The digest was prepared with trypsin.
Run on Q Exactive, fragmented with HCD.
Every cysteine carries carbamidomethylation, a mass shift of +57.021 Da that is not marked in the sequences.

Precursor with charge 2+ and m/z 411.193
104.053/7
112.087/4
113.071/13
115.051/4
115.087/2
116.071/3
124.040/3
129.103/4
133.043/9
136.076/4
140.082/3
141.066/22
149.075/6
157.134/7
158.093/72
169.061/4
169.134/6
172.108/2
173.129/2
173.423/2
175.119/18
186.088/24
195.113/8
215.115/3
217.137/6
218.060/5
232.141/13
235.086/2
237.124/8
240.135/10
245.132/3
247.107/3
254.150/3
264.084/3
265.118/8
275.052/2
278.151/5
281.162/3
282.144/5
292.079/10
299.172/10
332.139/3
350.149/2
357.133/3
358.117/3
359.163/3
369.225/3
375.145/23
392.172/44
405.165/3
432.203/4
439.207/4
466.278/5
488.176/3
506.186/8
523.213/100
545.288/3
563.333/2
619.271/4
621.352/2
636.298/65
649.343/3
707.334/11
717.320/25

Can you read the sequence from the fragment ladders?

The precursor has m/z 411.193 and charge 2+, which gives a neutral mass of 820.371 Da.

y series read C-terminus first; origin at water plus a proton (19.018):
y1 175.119: +156.101 = R
y2 232.141: +57.022 = G
y3 392.172: +160.031 = C(+57.02)
y4 523.213: +131.041 = M
y5 636.298: +113.085 = L/I
y6 707.334: +71.036 = A
Delta mass, final y ion to intact peptide (MH+): 114.04 = N

b series, read from the N-terminus, starting from a proton (1.007):
b2 186.088: +185.081 = perhaps A + N, or G + Q (order unknown)
b3 299.172: +113.084 = L/I

Calculated mass 820.368 Da; matched peptide NALMCGR. Telling L from I takes more than these masses.

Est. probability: 0.99
Peak identities: 104.053 (imm(M)) | 112.087 (imm(R-NH3)) | 133.043 (imm(C(cam))) | 158.093 (a2) | 169.061 (b2-NH3) | 175.119 (y1) | 186.088 (b2) | 215.115 (y2-NH3) | 217.137 (int(LM-CO)) | 218.060 (int(CG)) | 232.141 (y2) | 245.132 (int(LM)) | 264.084 (int(MC-CO)) | 281.162 (b3-H2O) | 282.144 (b3-NH3) | 292.079 (int(MC)) | 299.172 (b3) | 375.145 (y3-NH3) | 392.172 (y3) | 405.165 (int(LMC)) | 506.186 (y4-NH3) | 523.213 (y4) | 619.271 (y5-NH3) | 636.298 (y5) | 707.334 (y6)